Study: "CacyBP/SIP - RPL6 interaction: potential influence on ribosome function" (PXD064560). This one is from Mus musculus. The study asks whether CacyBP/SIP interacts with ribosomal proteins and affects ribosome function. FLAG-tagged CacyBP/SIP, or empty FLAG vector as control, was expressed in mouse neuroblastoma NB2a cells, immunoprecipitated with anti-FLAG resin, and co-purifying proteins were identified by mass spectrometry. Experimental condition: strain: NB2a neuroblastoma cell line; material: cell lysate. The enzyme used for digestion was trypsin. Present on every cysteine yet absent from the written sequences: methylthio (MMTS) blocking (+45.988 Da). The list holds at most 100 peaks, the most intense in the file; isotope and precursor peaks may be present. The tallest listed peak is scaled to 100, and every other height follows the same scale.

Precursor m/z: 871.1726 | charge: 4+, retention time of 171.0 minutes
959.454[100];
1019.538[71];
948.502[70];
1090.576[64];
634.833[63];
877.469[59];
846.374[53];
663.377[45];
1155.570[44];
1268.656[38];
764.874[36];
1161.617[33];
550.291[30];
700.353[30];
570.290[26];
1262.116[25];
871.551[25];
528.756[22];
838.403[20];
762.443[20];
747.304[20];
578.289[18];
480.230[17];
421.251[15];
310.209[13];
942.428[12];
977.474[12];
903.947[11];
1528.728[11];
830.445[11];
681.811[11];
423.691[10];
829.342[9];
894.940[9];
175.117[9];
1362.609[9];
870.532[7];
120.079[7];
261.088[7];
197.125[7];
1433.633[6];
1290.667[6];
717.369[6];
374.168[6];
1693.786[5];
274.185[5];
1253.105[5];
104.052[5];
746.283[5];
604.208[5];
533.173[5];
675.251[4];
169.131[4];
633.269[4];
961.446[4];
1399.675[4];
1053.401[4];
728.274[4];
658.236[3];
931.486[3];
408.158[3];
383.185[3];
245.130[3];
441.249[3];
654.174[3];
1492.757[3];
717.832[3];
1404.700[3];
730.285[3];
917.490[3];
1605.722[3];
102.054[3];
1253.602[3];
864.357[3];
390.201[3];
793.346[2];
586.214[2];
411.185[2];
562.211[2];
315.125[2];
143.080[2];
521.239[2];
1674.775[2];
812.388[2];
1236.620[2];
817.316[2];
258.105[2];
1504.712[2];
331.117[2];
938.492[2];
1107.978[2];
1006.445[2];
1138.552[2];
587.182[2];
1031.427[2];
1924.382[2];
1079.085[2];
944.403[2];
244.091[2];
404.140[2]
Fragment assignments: 175.12 is y1 +R, 274.19 is y2 +V, 421.25 is y3 +F, 550.29 is y4 +E, 663.38 is y5 +L, 762.44 is y6 +V, 877.47 is y7 +D, 948.50 is y8 +A, 1019.54 is y9 +A, 1090.58 is y10 +A, 1161.62 is y11 +A, 1290.67 is y12 +E, 1404.70 is y13 +N, 1693.79 is y16 +SDS, 903.95 is y17++ +L, 977.47 is y18++ +F, 1262.12 is y23++, 245.13 is b2 +FP, 633.27 is b6, 747.30 is b7 +N, 846.37 is b8 +V, 959.45 is b9 +I, 1155.57 is b11 +PV, 1268.66 is b12 +L, 1399.68 is b13 +M, 1528.73 is b14 +E, 931.49 is y8-NH3, 838.40 is y16-H2O++, 894.94 is y17-H2O++, 1253.11 is y23-H2O++, 730.29 is b7-NH3, 829.34 is b8-NH3, 942.43 is b9-NH3, 1138.55 is b11-NH3, 143.08 is internal AA, 169.13 is internal PV-CO, 197.13 is internal PV, 244.09 is internal NE, 258.11 is internal AAD, 261.09 is internal ME, 310.21 is internal VIP, 315.13 is internal NEA, 374.17 is internal LME, 390.20 is internal EFL, 404.14 is internal SDSN, 441.25 is internal PVLM, 521.24 is internal LMEF, 570.29 is internal PVLME, 102.05 is immonium E, 104.05 is immonium M, 120.08 is immonium F, 1253.60 is y23-H2O++ 13C
Putative peptide: FPDMAANVIPVLMEFLSDSNEAAAADVLEFVR - 80%; or PFDMAANVIPVLMEFLSDSNEAAAADVLEFVR - 20%
Two adjacent residues could be the other way round.